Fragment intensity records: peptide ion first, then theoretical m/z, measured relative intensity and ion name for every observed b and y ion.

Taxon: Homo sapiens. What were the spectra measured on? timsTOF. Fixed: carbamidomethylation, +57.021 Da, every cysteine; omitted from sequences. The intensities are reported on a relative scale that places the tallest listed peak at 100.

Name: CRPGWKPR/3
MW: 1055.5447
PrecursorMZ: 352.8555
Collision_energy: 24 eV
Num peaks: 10
272.172 87 y2
317.139 57 b2
370.714 87 y6++
400.267 40 y3
448.764 63 y7++
471.213 100 b4
643.367 58 y5
657.293 58 b5
740.420 44 y6
785.388 35 b6

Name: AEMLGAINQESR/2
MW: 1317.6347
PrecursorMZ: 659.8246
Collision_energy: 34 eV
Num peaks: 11
332.127 77 b3
391.194 30 y3
519.252 57 y4
573.270 54 b6
633.295 91 y5
746.379 100 y6
817.416 56 y7
874.438 73 y8
987.522 34 y9
1057.498 28 b10
1118.562 52 y10

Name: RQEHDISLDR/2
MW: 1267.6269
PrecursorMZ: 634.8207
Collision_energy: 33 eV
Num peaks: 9
414.210 68 b3
490.262 56 y4
603.346 100 y5
666.295 72 b5
779.379 30 b6
855.432 36 y7
984.474 47 y8
1094.522 80 b9
1112.533 36 y9

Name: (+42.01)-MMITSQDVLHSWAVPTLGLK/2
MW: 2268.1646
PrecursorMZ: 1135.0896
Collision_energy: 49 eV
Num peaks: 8
317.218 79 y3
430.302 77 y4
628.403 38 y6
727.471 100 y7
798.508 62 y8
1208.679 44 y11
1321.763 24 y12
1641.776 31 b14

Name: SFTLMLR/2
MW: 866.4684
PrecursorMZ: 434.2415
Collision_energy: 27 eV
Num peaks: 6
288.203 19 y2
336.155 35 b3
419.243 59 y3
532.328 79 y4
633.375 100 y5
780.444 20 y6

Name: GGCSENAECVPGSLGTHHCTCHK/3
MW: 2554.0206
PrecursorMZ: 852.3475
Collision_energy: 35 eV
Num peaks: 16
491.155 85 b5
540.727 69 y8++
605.198 26 b6
676.236 60 b7
705.281 44 y5
746.333 100 y13++
795.867 25 y14++
805.278 60 b8
842.340 37 y6
875.882 53 y15++
940.403 44 y16++
975.922 51 y17++
1032.943 51 y18++
1064.377 47 b10
1097.465 49 y19++
1140.981 63 y20++

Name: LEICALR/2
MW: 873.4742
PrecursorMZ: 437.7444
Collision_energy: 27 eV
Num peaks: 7
243.134 6 b2
288.203 20 y2
356.218 12 b3
359.240 19 y3
519.271 16 y4
632.355 100 y5
761.397 39 y6

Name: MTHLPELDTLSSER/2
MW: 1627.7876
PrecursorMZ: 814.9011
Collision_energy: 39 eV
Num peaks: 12
370.154 22 b3
483.238 44 b4
580.291 21 b5
591.310 23 y5
692.357 23 y6
807.384 11 y7
822.418 28 b7
920.468 21 y8
1049.511 30 y9
1146.564 100 y10
1259.648 19 y11
1396.707 36 y12

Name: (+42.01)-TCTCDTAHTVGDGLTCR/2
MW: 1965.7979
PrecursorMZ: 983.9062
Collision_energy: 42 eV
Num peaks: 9
436.197 37 y3
606.303 73 y5
680.201 30 b5
721.330 28 y6
778.351 55 y7
781.249 52 b6
978.467 43 y9
989.345 62 b8
1287.611 100 y12

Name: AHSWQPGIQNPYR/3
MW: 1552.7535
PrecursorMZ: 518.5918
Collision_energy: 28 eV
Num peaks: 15
296.135 37 b3
339.172 76 y5++
354.167 60 b6++
382.677 53 b7++
435.235 92 y3
472.751 61 y8++
482.215 52 b4
549.278 39 y4
610.273 46 b5
677.337 100 y5
764.347 50 b7
790.421 37 y6
847.442 26 y7
877.432 35 b8
944.495 15 y8